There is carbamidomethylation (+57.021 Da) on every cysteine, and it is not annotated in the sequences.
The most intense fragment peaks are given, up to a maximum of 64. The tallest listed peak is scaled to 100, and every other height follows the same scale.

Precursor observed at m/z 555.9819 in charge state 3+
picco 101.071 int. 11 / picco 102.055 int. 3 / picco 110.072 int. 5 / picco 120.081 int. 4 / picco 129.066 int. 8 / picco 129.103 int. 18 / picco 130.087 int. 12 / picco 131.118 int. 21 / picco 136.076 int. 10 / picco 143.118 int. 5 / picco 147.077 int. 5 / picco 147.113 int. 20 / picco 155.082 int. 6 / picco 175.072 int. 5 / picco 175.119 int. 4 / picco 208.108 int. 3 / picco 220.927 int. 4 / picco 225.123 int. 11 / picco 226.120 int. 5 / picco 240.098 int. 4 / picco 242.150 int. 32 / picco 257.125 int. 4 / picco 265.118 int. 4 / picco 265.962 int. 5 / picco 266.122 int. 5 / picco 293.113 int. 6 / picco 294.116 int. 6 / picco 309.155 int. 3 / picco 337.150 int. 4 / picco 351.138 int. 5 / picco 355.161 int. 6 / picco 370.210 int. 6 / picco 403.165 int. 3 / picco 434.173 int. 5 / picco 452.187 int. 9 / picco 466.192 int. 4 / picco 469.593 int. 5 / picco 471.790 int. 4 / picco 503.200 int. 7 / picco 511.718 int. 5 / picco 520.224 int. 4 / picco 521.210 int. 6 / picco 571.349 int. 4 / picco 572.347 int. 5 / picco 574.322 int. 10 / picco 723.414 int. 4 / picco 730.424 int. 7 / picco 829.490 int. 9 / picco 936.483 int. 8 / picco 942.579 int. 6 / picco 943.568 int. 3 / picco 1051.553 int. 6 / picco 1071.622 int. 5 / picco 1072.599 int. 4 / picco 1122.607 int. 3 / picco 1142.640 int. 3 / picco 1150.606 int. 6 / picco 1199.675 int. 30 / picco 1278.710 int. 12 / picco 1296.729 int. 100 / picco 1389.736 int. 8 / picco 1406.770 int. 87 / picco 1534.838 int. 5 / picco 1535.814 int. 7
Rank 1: LQQPGAELVRPGSSVK [99%]
Elemental formula: C72H124N22O23; Calculated monoisotopic mass: 1664.9210 Da; Precursor error: +1.7 ppm; Matched intensity: 69%; Backbone bonds with an ion: 10 of 15; Precursor neutral mass: 1664.924 Da; Residues the ladder does not order: L1-Q2, P11-V15
Identified fragments: 147.113 (y1); 574.322 (y6); 730.424 (y7); 829.490 (y8); 942.579 (y9); 471.790 (y9^2+); 1071.622 (y10); 1142.640 (y11); 1199.675 (y12); 1296.729 (y13); 242.150 (b2); 370.210 (b3); 129.103 (y1-H2O); 130.087 (y1-NH3); 1278.710 (y13-H2O); 1406.770 (y14-H2O); 1534.838 (y15-H2O); 1535.814 (y15-NH3); 225.123 (b2-NH3); 129.066 (internal GA); 147.077 (internal SS-CO); 155.082 (internal PG); 175.072 (internal SS); 226.120 (internal QP); 257.125 (internal QQ); 355.161 (internal PGAE); 101.071 (Imm-Q); 102.055 (Imm-E)

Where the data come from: Sample: Mus musculus. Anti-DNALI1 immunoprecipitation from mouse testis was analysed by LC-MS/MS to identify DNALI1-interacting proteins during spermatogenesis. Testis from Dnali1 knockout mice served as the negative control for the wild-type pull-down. The sample: material: testis; genotype: wild type; treatment: anti-DNALI1 immunoprecipitation; extract: anti-DNALI1 immunoprecipitate; method: Orbitrap Fusion HCD DDA. Peptides were produced with trypsin as the protease. Peaks come from MaxQuant's processed lists, in which most multiply charged fragments are given as 1+.